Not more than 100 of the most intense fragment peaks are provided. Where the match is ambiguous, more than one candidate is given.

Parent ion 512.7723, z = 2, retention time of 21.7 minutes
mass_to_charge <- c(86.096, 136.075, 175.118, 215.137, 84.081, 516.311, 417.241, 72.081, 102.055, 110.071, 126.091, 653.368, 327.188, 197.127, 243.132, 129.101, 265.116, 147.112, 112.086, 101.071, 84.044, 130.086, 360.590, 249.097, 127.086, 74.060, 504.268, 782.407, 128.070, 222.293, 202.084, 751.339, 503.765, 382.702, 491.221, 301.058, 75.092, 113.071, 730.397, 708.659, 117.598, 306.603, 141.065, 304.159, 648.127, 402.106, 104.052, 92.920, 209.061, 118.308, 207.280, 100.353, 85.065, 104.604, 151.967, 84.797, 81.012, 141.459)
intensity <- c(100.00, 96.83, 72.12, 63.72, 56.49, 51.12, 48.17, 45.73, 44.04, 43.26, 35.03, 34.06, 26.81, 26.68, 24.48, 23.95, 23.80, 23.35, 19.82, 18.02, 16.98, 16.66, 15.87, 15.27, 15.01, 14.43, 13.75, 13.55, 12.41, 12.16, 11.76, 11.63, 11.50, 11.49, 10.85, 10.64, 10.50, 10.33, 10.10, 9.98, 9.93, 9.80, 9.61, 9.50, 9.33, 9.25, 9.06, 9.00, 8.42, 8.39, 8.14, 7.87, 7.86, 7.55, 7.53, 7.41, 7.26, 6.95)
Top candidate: ELEHVIER, confident, 99%
Elemental formula: C44H73N13O15
Calculated monoisotopic mass: 1023.5349 Da
Mass error: -4.7 ppm
Backbone bonds with an ion: 6 of 7
Peak identities: Imm-L/I 86.096 | y1+ 175.118 | a2+ 215.137 | y4+ 516.311 | y3+ 417.241 | Imm-V 72.081 | a1+ 102.055 | Imm-H 110.071 | y5+ 653.368 | y5++ 327.188 | b2+ 243.132 | Imm-R-NH3 112.086 | Imm-E-H2O 84.044 | precursor-H2O++ isotope 504.268 | y6+ 782.407 | precursor-H2O++ 503.765 | y6-H2O++ 382.702 | b4-H2O+ 491.221 | y2+ 304.159

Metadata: This sample is of Nitrospira moscoviensis origin. Conditions of this sample: run type: fraction series; strain: M-1; genome: NZ_CP011801.1; material: cells; medium: NOB mineral salts medium with nitrite; setting: membrane bioreactor, steady state; extract: soluble protein fraction, high pH reversed-phase fractionated; fraction: high pH fraction 1. Protease used: trypsin. Mass spectrometer: Q Exactive.